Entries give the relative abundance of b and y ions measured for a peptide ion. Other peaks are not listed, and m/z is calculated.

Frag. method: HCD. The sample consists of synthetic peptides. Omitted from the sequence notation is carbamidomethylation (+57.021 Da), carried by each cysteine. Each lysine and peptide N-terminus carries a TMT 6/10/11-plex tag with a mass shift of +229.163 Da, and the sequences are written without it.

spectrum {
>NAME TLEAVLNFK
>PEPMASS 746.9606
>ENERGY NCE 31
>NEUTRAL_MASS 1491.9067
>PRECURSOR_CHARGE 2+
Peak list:
	1162.7034 = 41 "y8"
	1117.6455 = 24 "b8"
	1049.6193 = 48 "y7"
	970.5771 = 36 "b7"
	920.5767 = 62 "y6"
	856.5341 = 49 "b6"
	849.5396 = 48 "y5"
	750.4711 = 95 "y4"
	743.4501 = 100 "b5"
	644.3817 = 72 "b4"
	637.3871 = 72 "y3"
	573.3445 = 80 "b3"
	523.3442 = 46 "y2"
	444.3019 = 42 "b2"
	376.2757 = 48 "y1"
	331.2179 = 52 "b1"
}

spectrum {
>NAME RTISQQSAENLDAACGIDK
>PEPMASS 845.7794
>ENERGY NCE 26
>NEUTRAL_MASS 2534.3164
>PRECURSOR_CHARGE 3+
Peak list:
	963.5131 = 25 "y7"
	892.4760 = 25 "y6"
	857.9497 = 75 "b14++"
	822.4312 = 75 "b13++"
	821.4388 = 50 "y5"
	786.9126 = 100 "b12++"
	729.3991 = 25 "b11++"
	672.8571 = 25 "b10++"
	661.4082 = 50 "y4"
	491.3027 = 25 "y2"
	376.2757 = 25 "y1"
}

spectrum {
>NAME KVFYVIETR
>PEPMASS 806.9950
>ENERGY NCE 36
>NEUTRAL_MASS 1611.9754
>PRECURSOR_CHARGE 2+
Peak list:
	1438.8710 = 13 "b8"
	1337.8234 = 40 "b7"
	1208.7808 = 17 "b6"
	1095.6967 = 33 "b5"
	1026.5619 = 20 "y8"
	996.6282 = 25 "b4"
	927.4935 = 12 "y7"
	833.5649 = 13 "b3"
	780.4250 = 6 "y6"
	719.9391 = 9 "b8++"
	686.4965 = 11 "b2"
	669.4153 = 32 "b7++"
	617.3617 = 6 "y5"
	604.8940 = 24 "b6++"
	587.4281 = 27 "b1"
	548.3520 = 46 "b5++"
	498.8178 = 29 "b4++"
	405.2092 = 4 "y3"
	276.1666 = 100 "y2"
	175.1190 = 46 "y1"
}

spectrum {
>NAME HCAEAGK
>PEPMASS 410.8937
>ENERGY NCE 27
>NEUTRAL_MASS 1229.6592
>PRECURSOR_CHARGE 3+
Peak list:
	633.3769 = 31 "y4"
	598.2969 = 13 "b3"
	527.2598 = 13 "b2"
	504.3343 = 84 "y3"
	433.2972 = 100 "y2"
	399.6919 = 23 "b5++"
	376.2757 = 24 "y1"
	367.2291 = 34 "b1"
	364.1734 = 86 "b4++"
	299.6521 = 55 "b3++"
	264.1335 = 66 "b2++"
}